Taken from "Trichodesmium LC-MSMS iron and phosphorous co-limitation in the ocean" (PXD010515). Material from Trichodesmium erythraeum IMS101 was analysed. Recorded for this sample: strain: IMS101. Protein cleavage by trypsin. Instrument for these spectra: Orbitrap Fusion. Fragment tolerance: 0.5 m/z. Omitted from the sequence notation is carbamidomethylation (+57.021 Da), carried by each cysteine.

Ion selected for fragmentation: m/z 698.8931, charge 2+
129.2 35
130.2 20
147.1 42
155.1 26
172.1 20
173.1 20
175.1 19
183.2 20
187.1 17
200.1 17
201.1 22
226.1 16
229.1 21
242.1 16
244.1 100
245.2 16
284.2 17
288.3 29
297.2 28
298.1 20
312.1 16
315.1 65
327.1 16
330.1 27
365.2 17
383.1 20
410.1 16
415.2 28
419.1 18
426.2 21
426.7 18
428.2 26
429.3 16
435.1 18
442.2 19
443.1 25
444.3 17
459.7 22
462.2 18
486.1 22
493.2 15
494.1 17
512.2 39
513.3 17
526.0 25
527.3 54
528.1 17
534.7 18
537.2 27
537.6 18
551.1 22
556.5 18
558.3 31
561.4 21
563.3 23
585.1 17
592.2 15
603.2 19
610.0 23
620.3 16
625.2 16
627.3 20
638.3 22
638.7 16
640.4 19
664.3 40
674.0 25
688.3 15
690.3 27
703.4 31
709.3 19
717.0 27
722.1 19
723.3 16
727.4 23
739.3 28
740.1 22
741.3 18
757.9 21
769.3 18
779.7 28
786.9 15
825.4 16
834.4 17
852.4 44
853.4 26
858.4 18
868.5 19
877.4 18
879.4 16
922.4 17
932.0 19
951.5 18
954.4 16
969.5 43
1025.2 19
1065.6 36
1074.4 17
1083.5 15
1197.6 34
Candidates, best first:
* QADITNNIVLAPK (99%)
Modified residues: none
Chemical formula: C61H105N17O20
Theoretical neutral mass: 1395.7722 Da
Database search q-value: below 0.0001
From protein: WD-40 repeat (Tery_3932, Q10XR1)
Position in protein: 610-622
Protein's organism: Trichodesmium erythraeum
Residues the ladder does not order: Q1-A2, D3-I4, V9-L10
Assignments: 129.2 y1-H2O; 147.1 y1; 172.1 a2; 200.1 b2; 226.1 y2-H2O; 244.1 y2; 297.2 y3-H2O or b3-H2O; 315.1 y3; 410.1 b4-H2O; 428.2 b4 or y4; 512.2 b5-NH3; 513.3 b5-NH3 isotope; 527.3 y5; 528.1 y5 isotope; 625.2 b6-H2O; 640.4 y6; 739.3 b7-H2O; 852.4 b8-H2O; 868.5 y8; 951.5 b9-H2O; 969.5 y9; 1065.6 b10-NH3 or y10-NH3; 1197.6 y11